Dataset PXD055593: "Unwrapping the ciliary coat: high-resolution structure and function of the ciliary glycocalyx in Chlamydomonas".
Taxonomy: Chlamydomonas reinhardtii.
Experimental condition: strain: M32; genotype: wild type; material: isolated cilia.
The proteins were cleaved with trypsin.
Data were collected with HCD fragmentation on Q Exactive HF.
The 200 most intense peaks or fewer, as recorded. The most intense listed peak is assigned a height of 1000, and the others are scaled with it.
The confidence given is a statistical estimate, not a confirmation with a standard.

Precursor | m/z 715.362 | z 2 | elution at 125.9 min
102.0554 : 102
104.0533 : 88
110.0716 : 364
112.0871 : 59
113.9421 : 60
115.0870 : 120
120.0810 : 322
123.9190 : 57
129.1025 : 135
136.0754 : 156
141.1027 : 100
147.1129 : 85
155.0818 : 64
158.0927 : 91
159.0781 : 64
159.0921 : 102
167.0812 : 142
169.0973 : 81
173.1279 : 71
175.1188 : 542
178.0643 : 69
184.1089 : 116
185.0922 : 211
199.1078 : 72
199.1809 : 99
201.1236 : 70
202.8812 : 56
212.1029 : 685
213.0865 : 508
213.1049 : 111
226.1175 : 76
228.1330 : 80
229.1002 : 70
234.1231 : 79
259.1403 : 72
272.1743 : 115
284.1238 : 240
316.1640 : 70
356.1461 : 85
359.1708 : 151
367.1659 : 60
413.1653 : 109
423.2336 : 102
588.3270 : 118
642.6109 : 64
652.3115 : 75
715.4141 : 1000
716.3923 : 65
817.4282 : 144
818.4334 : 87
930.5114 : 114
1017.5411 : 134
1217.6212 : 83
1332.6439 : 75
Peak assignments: 175.1188 [y1], 588.3270 [y4], 817.4282 [y6], 930.5114 [y7], 1017.5411 [y8], 1217.6212 [y10], 1332.6439 [y11], 213.0865 [b2], 284.1238 [b3], 413.1653 [b4], 158.0927 [y1-NH3], 185.0922 [a2], 173.1279 [internal-SI-CO], 201.1236 [internal-SI], 102.0554 [E immonium], 110.0716 [H immonium], 112.0871 [R-NH3 immonium], 136.0754 [Y immonium], 818.4334 [y6 isotope]
Proposed peptides:
  PDAESITQHYLR | 0.99
Formula: C62H96N18O21 | Theoretical neutral mass: 1428.6997 Da | Share of listed intensity explained: 41% | Bond coverage: 8 of 11 | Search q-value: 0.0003 | Precursor neutral mass: 1428.709 Da | Residues the ladder does not order: T7-Q8, H9-L11